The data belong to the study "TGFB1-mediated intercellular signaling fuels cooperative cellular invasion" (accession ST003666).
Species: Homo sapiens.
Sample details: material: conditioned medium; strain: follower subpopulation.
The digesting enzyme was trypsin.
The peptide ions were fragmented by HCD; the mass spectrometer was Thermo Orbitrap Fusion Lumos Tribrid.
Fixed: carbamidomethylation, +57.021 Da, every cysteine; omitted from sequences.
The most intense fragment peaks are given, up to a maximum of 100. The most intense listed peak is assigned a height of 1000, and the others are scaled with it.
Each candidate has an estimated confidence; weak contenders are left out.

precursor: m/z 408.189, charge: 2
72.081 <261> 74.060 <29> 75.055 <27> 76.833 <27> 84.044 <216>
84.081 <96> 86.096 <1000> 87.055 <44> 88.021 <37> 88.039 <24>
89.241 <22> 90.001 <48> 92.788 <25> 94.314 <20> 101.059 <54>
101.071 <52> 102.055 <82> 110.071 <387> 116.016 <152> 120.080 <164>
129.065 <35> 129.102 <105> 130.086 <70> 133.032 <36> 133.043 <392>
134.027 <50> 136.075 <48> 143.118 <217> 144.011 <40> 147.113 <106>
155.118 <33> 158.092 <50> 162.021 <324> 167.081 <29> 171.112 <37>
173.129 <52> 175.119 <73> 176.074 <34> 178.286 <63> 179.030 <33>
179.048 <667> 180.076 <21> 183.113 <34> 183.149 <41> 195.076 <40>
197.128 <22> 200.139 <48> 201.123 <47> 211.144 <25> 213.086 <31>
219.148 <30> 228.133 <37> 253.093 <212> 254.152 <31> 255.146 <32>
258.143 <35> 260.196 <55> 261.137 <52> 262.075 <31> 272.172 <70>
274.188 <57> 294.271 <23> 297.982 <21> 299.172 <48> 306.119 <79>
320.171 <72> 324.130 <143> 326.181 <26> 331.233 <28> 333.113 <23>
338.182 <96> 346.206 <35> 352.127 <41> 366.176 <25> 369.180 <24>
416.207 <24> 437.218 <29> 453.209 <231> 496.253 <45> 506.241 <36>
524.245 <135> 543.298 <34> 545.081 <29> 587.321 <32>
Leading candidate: SLHDALC
How sure: tentative, 45%
Other contenders: SIHDALC [tentative, 45%]
Mass alone cannot separate the I and L versions.
Annotation under the best match: immonium L/I = 86.096, immonium D = 88.039, immonium H = 110.071, immonium C(cam) = 133.043, a2 = 173.129, y1 = 179.048, b2-18 = 183.113, b2 = 201.123, b3-18 = 320.171, internal-HDA = 324.130, b3 = 338.182, internal-LHD = 366.176, b4 = 453.209, a5 = 496.253, b5 = 524.245